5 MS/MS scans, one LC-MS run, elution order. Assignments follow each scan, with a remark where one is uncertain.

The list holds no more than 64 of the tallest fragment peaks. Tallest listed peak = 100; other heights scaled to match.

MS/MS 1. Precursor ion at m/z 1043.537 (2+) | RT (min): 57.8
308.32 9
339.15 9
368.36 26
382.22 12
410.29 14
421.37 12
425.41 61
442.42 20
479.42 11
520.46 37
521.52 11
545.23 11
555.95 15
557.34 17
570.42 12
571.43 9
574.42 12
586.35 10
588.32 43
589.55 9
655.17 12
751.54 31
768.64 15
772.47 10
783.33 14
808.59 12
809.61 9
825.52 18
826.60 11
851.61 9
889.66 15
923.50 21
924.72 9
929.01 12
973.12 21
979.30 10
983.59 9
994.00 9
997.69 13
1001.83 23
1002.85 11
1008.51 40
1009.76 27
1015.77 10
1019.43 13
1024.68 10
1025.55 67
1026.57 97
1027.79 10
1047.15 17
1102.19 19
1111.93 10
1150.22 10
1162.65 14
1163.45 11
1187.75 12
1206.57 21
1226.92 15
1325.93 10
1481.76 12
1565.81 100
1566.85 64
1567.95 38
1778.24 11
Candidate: no reliable match
Observed mass: 2085.059 Da

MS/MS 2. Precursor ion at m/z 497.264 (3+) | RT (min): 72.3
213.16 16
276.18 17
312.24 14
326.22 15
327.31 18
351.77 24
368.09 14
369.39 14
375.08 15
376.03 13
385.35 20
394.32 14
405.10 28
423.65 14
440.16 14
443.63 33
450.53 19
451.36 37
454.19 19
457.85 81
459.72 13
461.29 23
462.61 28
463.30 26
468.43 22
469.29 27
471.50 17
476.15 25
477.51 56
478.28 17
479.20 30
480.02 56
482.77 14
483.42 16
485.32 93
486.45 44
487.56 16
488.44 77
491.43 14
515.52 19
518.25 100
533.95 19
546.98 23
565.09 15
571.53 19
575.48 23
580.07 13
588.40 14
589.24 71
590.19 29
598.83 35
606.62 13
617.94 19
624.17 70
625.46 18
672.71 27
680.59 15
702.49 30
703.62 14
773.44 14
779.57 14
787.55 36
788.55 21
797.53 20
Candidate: LAYIN(+0.98)PDLALEEK
ID confidence: very likely
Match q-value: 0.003 | Observed mass: 1488.770 Da
Explained peaks:
ion	m/z
y_2	276.18
y_3	405.10
y_4	518.25
y_5	589.24
y_6++	351.77
y_8++	457.85
y_9++	515.52
b_4	461.29
b_8++	451.36
b_11-H2O++	598.83
y_5 M+1	590.19

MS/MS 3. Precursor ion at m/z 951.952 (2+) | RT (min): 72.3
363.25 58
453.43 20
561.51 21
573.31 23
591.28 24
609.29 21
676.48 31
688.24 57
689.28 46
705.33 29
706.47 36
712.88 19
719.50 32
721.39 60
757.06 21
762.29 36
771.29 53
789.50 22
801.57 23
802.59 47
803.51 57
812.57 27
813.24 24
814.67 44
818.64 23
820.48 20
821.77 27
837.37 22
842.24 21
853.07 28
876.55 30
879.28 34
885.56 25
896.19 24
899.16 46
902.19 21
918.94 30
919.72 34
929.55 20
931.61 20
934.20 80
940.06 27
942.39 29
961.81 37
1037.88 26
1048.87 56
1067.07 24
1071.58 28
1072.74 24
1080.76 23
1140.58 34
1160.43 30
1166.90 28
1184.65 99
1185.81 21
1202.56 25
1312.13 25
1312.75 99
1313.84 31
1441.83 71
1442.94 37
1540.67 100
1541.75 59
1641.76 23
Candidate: TMLITHMQDLQEVTQD
ID confidence: likely
Observed mass: 1901.889 Da
Explained peaks:
ion	m/z
y_3	363.25
y_5	591.28
y_6	719.50
b_9	1071.58
b_10	1184.65
b_11	1312.75
b_12	1441.83
b_12++	721.39
b_14	1641.76
b_15++	885.56
y_5-H2O	573.31
y_8-H2O	929.55
b_9 M+1	1072.74
b_10 M+1	1185.81
b_11 M+1	1313.84
b_12 M+1	1442.94

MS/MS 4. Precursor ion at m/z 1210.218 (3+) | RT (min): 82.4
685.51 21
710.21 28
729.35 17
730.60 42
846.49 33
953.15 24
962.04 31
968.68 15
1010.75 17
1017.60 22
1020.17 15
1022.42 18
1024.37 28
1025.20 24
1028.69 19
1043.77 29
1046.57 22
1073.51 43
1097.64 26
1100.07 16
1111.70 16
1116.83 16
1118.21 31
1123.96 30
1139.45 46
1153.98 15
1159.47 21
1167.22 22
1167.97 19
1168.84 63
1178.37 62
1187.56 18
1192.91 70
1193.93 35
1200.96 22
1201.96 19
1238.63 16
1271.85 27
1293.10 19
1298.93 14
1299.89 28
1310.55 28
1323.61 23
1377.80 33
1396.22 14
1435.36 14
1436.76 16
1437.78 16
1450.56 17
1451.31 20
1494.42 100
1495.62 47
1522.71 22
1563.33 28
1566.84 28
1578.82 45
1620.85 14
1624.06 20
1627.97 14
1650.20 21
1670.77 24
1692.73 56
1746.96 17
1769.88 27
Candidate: FLN(+0.98)EHPGGEEVLLEQAGVDASESFEDVGHSSDAR
ID confidence: long shot
Close rivals: FLNEHPGGEEVLLEQ(+0.98)AGVDASESFEDVGHSSDAR [long shot]
The peaks do not settle the modification site.
Observed mass: 3627.632 Da
Explained peaks for the leading candidate:
ion	m/z
y_7	729.35
y_14	1522.71
y_19++	968.68
y_29++	1494.42
y_32+++	1123.96
b_12	1323.61
b_13	1436.76
b_21++	1097.64
b_27++	1450.56
b_32++	1692.73

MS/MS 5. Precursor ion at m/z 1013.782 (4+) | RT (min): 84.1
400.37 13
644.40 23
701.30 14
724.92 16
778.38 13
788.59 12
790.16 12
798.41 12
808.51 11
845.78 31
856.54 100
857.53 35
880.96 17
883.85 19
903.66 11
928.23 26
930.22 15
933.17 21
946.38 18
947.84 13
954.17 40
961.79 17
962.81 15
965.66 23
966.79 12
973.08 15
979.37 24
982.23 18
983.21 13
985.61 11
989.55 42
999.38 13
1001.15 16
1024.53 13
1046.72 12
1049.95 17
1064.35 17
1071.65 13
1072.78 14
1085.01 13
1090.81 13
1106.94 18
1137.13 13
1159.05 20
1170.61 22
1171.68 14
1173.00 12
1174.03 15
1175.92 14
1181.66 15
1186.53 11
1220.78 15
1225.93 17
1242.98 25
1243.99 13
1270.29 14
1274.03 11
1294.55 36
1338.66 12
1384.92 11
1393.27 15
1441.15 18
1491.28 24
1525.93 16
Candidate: KLHEEEIQELQAQIQEQHVQIDVDVSKPDLTAALR picked at isotope +1
ID confidence: toss-up
Close rivals: KLHEEEIQELQAQIQEQHVQ(+0.98)IDVDVSKPDLTAALR [long shot]; KLHEEEIQELQAQ(+0.98)IQEQHVQIDVDVSKPDLTAALR [long shot]
Observed mass: 4051.099 Da (M+1 peak)
Explained peaks for the leading candidate:
ion	m/z
y_6	644.40
y_8	856.54
y_10	1071.65
y_11	1170.61
y_13	1384.92
y_21++	1181.66
b_12++	724.92
b_14++	845.78
b_18++	1106.94
b_24++	1441.15
y_8 M+1	857.53
y_11 M+1	1171.68

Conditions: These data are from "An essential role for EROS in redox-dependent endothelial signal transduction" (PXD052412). Sample source (organism): Homo sapiens. Total protein extraction, reduction with DTT, alkylation with IAA, trypsin digestion; nano LC-MS/MS on an LTQ Orbitrap Elite. Protein cleavage by trypsin. Instrument: LTQ Orbitrap Elite, CID. Fragment m/z values are accurate only to about 0.5.